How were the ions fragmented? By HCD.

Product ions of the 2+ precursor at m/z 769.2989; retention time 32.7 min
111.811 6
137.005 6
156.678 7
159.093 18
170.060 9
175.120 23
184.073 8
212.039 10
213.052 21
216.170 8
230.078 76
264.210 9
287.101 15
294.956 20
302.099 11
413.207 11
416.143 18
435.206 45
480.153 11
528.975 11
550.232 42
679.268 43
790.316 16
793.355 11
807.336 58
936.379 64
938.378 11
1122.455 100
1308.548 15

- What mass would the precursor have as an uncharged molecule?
  From (m/z − 1.00728) × 2 we get 1536.583 Da.

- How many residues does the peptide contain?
  It contains 12 residues.

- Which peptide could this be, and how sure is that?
  NDGEWEQEDMER
Probability: 0.99
Runners-up: none in contention

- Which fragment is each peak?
  immonium W (159.093), y1 (175.120), b2-NH3 (213.052), b2 (230.078), b3 (287.101), int. DGE (302.099), b4 (416.143), y3 (435.206), y4 (550.232), y5 (679.268), y6-NH3 (790.316), y6 (807.336), y7 (936.379), y8 (1122.455)

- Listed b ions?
  b2, b3 and b4.

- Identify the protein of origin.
  Rho guanine nucleotide exchange factor 35 (ARHGEF35, A5YM69), residues 301 to 312; number of other genes with the same peptide: 1.

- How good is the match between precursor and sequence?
  m/z calculated: 769.2966. Resulting error: +3.0 ppm.

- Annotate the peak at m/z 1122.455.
  m/z: 1122.455 | Ion: y8 | Description: the last 8 residues (WEQEDMER), charge 1+